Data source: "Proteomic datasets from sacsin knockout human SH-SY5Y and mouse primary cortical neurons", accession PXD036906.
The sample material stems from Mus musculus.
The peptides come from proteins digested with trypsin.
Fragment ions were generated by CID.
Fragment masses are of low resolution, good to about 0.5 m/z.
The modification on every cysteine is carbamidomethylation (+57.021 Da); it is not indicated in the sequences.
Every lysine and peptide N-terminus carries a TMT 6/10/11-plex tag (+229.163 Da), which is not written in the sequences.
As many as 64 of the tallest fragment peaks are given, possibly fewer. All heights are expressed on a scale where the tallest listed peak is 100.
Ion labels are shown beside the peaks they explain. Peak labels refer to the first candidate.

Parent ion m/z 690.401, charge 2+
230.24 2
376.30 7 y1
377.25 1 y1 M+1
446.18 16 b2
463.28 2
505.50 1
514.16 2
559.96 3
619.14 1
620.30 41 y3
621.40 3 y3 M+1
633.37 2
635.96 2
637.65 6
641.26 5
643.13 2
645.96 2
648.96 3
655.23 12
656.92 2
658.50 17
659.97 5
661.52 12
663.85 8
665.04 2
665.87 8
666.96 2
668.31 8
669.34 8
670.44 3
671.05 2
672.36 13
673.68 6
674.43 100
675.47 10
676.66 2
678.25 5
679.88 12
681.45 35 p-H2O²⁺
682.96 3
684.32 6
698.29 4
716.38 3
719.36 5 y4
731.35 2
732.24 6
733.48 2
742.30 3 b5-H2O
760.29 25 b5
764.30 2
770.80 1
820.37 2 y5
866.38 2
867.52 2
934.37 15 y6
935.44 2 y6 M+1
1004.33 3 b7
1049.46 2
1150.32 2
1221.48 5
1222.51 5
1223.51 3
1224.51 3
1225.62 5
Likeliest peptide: TDNTVPFK
Estimated confidence: 0.99
Not ruled out: none
Modified residues: only the fixed ones | Formula: C57[13C]8H104N12[15N]2O18 | Monoisotopic mass: 1378.7862 Da | Explained intensity: 32% | Bonds covered: 5 of 7 | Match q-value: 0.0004 | Species: Mus musculus | Order not fixed by the main ion series: T1-D2, P6-F7